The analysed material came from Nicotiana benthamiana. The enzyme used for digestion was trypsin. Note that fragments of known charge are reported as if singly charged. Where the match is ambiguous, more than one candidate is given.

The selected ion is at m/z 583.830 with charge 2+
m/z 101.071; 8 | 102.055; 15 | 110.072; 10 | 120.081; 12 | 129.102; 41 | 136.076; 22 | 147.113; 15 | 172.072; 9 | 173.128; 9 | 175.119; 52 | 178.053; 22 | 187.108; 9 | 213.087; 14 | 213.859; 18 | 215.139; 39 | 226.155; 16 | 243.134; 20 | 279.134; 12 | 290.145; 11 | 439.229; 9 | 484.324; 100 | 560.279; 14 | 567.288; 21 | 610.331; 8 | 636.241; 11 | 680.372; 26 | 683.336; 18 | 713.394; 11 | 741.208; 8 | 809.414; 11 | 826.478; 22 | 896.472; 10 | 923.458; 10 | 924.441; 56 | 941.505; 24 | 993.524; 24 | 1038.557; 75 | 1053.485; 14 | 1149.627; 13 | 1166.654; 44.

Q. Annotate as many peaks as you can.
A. y1 175.119, b2 226.155, y4 484.324, b6 683.336, y6 713.394, y7 826.478, y8 941.505, y9 1038.557, prec 1166.654

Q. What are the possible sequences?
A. KPDLNDPVLR, 0.99

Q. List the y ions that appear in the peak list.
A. y1, y4, y6, y7, y8 and y9.

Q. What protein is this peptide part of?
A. Cytochrome b6-f complex subunit 4 (petD, Q3C1M4, Nicotiana sylvestris), residues 6 to 15.

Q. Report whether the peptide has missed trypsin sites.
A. Missed cleavages: none.